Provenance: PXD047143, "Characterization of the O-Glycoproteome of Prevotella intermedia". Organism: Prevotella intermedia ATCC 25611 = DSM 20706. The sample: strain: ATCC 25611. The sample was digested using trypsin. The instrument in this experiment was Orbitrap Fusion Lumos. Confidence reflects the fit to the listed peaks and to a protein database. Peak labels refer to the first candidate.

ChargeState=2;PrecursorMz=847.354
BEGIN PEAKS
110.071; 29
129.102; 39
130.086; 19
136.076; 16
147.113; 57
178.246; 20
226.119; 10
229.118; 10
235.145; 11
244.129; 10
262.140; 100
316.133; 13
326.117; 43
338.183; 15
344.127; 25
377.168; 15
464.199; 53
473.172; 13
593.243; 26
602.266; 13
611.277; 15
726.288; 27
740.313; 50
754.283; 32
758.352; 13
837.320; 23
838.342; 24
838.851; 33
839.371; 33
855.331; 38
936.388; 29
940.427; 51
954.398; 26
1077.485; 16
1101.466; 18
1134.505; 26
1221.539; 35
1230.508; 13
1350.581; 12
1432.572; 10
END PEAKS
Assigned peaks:
y_1 +K: 147.113
y_2 +D: 262.140
y_3 +D: 377.168
y_4 +S: 464.199
y_5 +E: 593.243
y_6 +F: 740.313
y_7 +V: 839.371
y_8 +T: 940.427
y_9 +H: 1077.485
y_10 +G: 1134.505
y_11 +S: 1221.539
y_11(2+): 611.277
y_12 +E: 1350.581
b_3 +C[Pyro-carbamidomethyl]TV: 344.127
b_4 +E: 473.172
b_7 +SGH: 754.283
b_8 +T: 855.331
b_9 +V: 954.398
b_10 +F: 1101.466
b_11 +E: 1230.508
b_13 +SD: 1432.572
y_1-H2O: 129.102
y_1-NH3: 130.086
y_2-H2O: 244.129
y_11-H2O(2+): 602.266
b_3-H2O: 326.117
b_8-H2O: 837.320
b_9-H2O: 936.388
a_3: 316.133
a_7: 726.288
prec-H2O(2+): 838.342
int VE: 229.118
int HTV: 338.183
imm(H): 110.071
prec-H2O(2+) 13C: 838.851
Proposed sequence: C[Pyro-carbamidomethyl]TVESGHTVFESDDK, more likely than not
Observed mass: 1692.693 Da